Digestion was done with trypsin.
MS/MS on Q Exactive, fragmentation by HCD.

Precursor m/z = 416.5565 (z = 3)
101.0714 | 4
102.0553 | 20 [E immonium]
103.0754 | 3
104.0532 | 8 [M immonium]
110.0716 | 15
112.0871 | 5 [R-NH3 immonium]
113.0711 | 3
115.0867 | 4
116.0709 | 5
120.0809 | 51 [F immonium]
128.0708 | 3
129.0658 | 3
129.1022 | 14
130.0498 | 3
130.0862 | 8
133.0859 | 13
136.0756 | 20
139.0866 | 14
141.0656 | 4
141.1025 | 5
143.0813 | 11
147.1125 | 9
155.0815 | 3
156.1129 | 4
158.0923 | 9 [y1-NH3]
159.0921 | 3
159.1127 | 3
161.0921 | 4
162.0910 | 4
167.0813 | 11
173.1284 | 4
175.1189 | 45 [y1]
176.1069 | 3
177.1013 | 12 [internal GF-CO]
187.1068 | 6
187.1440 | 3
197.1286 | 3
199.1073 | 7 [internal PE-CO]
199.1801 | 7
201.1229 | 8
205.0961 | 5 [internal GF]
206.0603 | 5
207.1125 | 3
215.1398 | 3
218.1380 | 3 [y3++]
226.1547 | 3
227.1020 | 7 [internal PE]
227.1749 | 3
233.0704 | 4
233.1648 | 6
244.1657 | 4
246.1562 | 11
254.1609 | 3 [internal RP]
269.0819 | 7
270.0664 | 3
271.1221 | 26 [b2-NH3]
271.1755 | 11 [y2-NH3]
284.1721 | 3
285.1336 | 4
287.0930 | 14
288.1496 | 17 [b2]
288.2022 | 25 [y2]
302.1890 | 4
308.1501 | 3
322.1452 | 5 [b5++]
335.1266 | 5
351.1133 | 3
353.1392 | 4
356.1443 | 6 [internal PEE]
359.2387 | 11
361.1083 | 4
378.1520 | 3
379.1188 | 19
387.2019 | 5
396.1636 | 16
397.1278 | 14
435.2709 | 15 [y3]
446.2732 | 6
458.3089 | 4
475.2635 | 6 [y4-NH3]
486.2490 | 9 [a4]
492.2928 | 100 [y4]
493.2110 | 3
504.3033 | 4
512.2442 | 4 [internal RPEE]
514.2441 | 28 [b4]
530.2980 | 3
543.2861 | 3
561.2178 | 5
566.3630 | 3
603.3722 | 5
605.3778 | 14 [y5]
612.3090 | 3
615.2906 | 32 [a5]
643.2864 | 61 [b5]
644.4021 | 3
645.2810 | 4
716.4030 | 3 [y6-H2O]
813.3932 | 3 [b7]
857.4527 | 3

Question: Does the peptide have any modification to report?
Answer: No modification to report.

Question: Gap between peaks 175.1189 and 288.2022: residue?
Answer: The gap comes to 113.0833. The residue that fits is leucine or isoleucine (L/I), residue mass 113.0841.

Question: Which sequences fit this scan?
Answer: {"MRPEELGFLR": "99%"}

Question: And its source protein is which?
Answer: Probable ATP-dependent RNA helicase pitchoune (pit, Q9VD51), residues 538 to 547.

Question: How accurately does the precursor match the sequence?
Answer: Against the calculated m/z of 416.5570, the error is -1.2 ppm.

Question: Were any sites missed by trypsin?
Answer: Missed cleavages: none.

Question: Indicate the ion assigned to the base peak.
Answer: For m/z 492.2928, the assignment is y4: the last 4 residues (GFLR), charge 1+.